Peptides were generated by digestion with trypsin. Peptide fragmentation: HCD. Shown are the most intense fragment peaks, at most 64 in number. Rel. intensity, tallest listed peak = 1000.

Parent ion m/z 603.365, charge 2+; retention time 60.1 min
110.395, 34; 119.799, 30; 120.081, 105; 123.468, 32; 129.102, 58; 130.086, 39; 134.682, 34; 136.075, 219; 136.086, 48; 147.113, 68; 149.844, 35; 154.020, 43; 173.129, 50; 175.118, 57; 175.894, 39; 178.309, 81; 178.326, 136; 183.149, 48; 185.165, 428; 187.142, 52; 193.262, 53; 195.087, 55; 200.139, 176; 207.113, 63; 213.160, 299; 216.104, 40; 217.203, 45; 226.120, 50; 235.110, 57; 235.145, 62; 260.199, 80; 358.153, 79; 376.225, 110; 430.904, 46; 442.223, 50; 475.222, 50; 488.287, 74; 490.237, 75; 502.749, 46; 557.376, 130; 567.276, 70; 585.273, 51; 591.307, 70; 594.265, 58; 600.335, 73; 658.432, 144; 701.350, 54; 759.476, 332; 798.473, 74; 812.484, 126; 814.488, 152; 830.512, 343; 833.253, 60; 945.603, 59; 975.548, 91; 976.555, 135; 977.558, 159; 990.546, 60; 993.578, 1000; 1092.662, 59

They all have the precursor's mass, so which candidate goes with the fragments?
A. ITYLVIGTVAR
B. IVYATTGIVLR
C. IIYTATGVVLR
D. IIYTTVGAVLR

B
Series b and y, matched ions: 2 for A, 9 for B, 2 for C and 2 for D.

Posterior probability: 0.99
Peaks accounted for:
| m/z | ion |
|---|---|
| 136.075 | immonium Y |
| 175.118 | y1 |
| 185.165 | a2 |
| 207.113 | int YA-28 |
| 213.160 | b2 |
| 235.110 | int YA |
| 376.225 | b3 |
| 488.287 | y9-18^2 |
| 557.376 | y5 |
| 658.432 | y6 |
| 759.476 | y7 |
| 830.512 | y8 |
| 976.555 | y9-17 |
| 977.558 | y9-17 M+1 |
| 993.578 | y9 |
| 1092.662 | y10 |